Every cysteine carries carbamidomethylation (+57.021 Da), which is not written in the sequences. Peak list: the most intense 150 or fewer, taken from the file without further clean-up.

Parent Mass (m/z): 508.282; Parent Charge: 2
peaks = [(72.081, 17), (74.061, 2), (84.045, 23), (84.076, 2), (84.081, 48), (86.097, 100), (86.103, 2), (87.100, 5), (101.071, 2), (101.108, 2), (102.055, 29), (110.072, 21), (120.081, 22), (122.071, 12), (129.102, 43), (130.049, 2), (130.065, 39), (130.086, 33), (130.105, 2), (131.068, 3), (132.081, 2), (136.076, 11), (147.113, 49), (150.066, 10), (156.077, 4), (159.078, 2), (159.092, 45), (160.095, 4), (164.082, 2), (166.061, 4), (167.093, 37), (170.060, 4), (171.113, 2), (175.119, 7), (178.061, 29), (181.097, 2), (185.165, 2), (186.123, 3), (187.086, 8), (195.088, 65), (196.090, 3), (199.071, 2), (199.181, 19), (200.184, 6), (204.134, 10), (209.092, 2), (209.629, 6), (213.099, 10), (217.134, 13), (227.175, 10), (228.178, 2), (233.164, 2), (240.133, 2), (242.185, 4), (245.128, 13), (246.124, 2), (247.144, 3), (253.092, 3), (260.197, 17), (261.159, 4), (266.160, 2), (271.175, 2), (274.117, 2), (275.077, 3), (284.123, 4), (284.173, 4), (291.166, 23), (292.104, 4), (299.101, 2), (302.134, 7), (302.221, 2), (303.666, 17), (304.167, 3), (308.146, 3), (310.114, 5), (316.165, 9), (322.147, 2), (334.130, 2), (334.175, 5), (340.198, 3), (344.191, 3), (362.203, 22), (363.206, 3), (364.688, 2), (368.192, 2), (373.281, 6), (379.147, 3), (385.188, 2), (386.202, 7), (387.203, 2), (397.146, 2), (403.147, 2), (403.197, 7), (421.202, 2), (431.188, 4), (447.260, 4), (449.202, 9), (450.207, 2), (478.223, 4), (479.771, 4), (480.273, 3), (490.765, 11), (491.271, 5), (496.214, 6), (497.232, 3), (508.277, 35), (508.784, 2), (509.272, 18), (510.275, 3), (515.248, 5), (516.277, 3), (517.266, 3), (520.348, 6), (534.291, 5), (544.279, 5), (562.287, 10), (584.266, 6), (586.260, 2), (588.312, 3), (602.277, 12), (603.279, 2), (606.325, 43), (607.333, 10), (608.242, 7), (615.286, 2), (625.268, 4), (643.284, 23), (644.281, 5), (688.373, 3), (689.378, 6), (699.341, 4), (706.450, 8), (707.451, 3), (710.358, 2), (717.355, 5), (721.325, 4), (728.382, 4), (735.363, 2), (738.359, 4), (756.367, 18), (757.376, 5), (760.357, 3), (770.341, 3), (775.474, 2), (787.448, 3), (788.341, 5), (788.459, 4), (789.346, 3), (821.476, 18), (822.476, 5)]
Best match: GHN(deam)SVFLIK (confidence 99%)
Modifications: deamidation on N3
Calculated mass: 1014.5498 Da
Matched intensity: 46%
Precursor neutral mass: 1014.549 Da
Assigned peaks:
- immonium V, 72.081
- immonium K-NH3, 84.081
- immonium L/I, 86.097
- immonium L/I 13C, 87.100
- immonium K, 101.108
- immonium H, 110.072
- immonium F, 120.081
- y1-H2O, 129.102
- y1-NH3, 130.086
- y1, 147.113
- a2, 167.093
- b2, 195.088
- b2 13C, 196.090
- y2-H2O, 242.185
- y2, 260.197
- N(deam)SV-H2O internal, 284.123
- b3-H2O, 292.104
- N(deam)SV internal, 302.134
- b3, 310.114
- SVF-H2O internal, 316.165
- b6²⁺, 322.147
- SVF internal, 334.175
- y3, 373.281
- b4, 397.146
- SVFL internal, 447.260
- N(deam)SVF internal, 449.202
- N(deam)SVF internal 13C, 450.207
- y8²⁺, 479.771
- y8²⁺ 13C, 480.273
- b5, 496.214
- y4, 520.348
- a6, 615.286
- b6-H2O, 625.268
- b6, 643.284
- b6 13C, 644.281
- y6, 706.450
- y6 13C, 707.451
- b7-H2O, 738.359
- b7, 756.367
- b7 13C, 757.376
- y7, 821.476
- y7 13C, 822.476

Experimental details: Derived from Ursus arctos arctos. Plasma proteomics of wild subadult Scandinavian brown bears sampled during hibernation (winter) and in the active state (summer). Paired winter and summer samples from the same bears allow identification of proteins linked to hibernation physiology. Recorded for this sample: material: blood plasma (EDTA); extract: 50K MWCO filter permeate. The proteins were cleaved with trypsin. Acquisition details: instrument Q Exactive HF, fragmentation HCD.